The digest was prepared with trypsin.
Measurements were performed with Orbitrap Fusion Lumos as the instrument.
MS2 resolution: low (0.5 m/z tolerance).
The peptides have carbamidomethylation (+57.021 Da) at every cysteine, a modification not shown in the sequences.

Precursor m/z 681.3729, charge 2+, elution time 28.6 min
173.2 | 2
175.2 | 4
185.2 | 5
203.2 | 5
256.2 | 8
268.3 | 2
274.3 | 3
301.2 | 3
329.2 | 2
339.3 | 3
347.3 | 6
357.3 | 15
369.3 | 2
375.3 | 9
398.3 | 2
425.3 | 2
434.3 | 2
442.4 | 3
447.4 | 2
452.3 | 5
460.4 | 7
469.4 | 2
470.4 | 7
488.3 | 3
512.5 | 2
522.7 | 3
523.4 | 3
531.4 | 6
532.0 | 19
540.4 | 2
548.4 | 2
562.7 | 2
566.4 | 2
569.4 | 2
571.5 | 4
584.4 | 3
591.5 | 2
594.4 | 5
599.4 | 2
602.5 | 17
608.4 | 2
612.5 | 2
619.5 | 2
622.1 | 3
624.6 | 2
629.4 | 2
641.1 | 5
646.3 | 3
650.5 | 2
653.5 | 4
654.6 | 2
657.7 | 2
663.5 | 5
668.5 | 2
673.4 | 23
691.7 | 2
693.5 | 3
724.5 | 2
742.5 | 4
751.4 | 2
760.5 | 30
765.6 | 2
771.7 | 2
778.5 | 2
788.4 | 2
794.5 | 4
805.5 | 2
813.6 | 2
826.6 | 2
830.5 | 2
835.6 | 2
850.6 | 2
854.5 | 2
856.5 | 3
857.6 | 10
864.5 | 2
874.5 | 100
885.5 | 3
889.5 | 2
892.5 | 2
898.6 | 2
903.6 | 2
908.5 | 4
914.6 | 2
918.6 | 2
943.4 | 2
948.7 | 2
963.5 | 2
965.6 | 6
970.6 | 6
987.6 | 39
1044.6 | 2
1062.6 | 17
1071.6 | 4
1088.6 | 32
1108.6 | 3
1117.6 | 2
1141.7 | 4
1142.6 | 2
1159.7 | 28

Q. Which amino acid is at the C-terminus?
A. Arginine [R].

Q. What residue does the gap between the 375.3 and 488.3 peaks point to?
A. A difference of 113.0 is observed; it matches leucine or isoleucine (L/I), residue mass 113.1.

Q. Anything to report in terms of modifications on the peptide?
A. No modification to report.

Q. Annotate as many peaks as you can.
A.
b(2)-H2O 185.2
b(2) 203.2
b(3)-H2O 256.2
b(3) 274.3
y(3)-H2O 329.2
b(4)-H2O 357.3
b(4) 375.3
y(4)-H2O 442.4
b(5)-H2O 470.4
b(5) 488.3
y(5) 531.4
y(6) or b(6) 602.5
y(7) 673.4
y(8) 760.5
b(9)-H2O 813.6
y(9)-H2O 856.5
y(9)-NH3 857.6
y(9) 874.5
b(10)-NH3 885.5
y(10)-NH3 970.6
y(10) 987.6
y(11) 1088.6
y(12)-H2O 1141.7
y(12)-H2O isotope 1142.6
y(12) 1159.7

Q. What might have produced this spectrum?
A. TTATINSAAALATR (confidence 0.99)